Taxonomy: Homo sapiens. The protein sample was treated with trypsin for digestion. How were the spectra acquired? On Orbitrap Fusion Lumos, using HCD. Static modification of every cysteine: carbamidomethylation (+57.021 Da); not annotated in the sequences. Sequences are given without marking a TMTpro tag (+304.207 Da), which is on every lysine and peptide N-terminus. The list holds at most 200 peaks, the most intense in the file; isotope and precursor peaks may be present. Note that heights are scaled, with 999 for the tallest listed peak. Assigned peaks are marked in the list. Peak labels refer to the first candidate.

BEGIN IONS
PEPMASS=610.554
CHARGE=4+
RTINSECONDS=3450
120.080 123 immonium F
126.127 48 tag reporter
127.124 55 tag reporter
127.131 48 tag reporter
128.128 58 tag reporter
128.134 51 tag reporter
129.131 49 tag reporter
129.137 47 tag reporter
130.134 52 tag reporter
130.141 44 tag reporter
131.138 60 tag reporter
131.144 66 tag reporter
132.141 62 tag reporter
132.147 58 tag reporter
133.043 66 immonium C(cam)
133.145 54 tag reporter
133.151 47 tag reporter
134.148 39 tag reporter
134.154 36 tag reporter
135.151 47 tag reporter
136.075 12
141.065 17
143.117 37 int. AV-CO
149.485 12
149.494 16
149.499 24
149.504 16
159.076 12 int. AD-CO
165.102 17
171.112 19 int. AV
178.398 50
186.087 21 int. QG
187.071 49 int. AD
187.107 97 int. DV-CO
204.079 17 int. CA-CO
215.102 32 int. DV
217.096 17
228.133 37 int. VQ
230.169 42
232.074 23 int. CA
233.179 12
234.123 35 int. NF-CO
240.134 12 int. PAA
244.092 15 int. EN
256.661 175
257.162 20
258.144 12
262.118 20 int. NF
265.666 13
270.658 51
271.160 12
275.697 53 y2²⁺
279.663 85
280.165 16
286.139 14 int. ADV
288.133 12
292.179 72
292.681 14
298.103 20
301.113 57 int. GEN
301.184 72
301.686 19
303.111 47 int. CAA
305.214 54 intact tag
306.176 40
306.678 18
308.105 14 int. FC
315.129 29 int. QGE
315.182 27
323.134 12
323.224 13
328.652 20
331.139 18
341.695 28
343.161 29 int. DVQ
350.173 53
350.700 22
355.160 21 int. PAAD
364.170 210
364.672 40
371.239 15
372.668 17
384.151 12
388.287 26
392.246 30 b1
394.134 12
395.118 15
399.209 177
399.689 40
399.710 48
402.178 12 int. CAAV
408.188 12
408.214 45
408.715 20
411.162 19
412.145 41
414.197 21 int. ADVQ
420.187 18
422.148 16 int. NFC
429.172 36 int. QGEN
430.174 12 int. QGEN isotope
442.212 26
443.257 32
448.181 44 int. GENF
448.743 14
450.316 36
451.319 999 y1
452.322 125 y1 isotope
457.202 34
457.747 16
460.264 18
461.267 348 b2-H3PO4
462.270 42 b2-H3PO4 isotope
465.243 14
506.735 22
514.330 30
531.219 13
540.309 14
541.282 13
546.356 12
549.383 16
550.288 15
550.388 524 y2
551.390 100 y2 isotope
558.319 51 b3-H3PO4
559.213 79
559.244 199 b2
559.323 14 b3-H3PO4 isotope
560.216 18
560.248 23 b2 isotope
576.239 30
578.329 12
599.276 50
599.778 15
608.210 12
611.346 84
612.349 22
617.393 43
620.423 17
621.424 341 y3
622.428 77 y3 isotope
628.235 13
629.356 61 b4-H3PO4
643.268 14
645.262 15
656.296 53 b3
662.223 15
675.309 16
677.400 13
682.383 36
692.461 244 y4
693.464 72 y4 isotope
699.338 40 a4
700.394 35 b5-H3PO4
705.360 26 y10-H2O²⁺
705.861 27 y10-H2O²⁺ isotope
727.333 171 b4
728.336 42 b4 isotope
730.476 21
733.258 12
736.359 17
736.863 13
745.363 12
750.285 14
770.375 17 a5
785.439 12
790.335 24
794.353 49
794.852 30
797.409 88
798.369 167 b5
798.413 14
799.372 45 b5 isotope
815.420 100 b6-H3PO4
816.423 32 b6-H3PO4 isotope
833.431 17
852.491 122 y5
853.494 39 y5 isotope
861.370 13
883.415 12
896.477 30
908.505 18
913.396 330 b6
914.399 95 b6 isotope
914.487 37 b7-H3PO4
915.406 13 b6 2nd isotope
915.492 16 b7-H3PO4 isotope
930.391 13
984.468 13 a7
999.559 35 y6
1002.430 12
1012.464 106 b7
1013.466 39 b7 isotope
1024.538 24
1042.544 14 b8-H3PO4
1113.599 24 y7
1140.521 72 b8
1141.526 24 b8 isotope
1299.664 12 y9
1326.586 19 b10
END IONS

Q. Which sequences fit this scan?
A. SS(+79.97)PAADVQGENFCAAVK [near certain]

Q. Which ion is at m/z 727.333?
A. The signal at m/z 727.333 corresponds to b4, namely the first 4 residues (SSPA), charge 1+.

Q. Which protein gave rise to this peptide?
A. Leukocyte immunoglobulin-like receptor subfamily B member 4 (LILRB4, Q8NHJ6), residues 318 to 334.

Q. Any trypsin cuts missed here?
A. Count: 0.

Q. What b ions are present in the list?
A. b1, b2, b3, b4, b5, b6, b7, b8 and b10.